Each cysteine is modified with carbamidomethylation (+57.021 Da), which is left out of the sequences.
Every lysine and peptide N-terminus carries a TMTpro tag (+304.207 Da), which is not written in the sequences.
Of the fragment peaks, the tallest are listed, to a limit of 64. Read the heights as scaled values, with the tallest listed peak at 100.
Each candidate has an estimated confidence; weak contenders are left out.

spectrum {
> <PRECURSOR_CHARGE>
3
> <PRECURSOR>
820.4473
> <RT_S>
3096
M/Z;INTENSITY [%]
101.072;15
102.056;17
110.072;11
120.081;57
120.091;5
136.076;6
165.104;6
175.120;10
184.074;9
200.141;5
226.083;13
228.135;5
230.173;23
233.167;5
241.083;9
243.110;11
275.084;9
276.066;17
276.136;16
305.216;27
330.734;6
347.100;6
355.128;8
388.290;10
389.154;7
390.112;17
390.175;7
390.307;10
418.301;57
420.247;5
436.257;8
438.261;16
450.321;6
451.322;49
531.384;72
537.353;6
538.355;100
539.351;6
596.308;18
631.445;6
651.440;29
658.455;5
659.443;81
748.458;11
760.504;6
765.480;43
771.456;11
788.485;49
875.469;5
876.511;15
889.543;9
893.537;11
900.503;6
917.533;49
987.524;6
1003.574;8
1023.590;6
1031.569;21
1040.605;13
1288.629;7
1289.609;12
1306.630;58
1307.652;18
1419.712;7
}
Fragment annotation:
101.072 → imm Q
102.056 → imm E
120.081 → imm F
200.141 → int(NL-CO)
228.135 → int(NL)
243.110 → int(QN)
275.084 → int(NC)
276.066 → int(CD)
276.136 → int(FQ)
305.216 → whole tag
390.112 → int(NCD)
390.307 → a1
418.301 → b1
438.261 → y5-H2O²⁺
451.322 → y1
531.384 → b2
538.355 → y2
631.445 → a3
651.440 → y3
659.443 → b3
748.458 → y4-NH3
765.480 → y4
771.456 → b4-NH3
788.485 → b4
876.511 → y5-NH3
893.537 → y5
900.503 → b5-NH3
917.533 → b5
1003.574 → a6
1023.590 → y6-NH3
1031.569 → b6
1040.605 → y6
1288.629 → b8-H2O
1289.609 → b8-NH3
1306.630 → b8
1419.712 → b9
Sequences that fit:
* LLQEENCDIFQNLSK	very high, 99%
Formula: C95[13C]14H177N23[15N]4O34S
Calculated mass: 2458.3023 Da
Precursor mass error: +7.2 ppm
Bonds covered: 13 of 14
From protein: 3',5'-cyclic-AMP phosphodiesterase 4A (Pde4a, O89084)
Taxon: Mus musculus
Order not shown by the fragments: C7-D8

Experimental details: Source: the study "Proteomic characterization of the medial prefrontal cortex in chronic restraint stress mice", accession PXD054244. The sample under study is from Mus musculus. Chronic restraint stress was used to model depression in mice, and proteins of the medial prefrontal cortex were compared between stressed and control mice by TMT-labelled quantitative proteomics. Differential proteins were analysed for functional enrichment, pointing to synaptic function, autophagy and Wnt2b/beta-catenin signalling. Conditions of this sample: material: medial prefrontal cortex. The protease here was trypsin. The spectra were recorded on Orbitrap Fusion Lumos.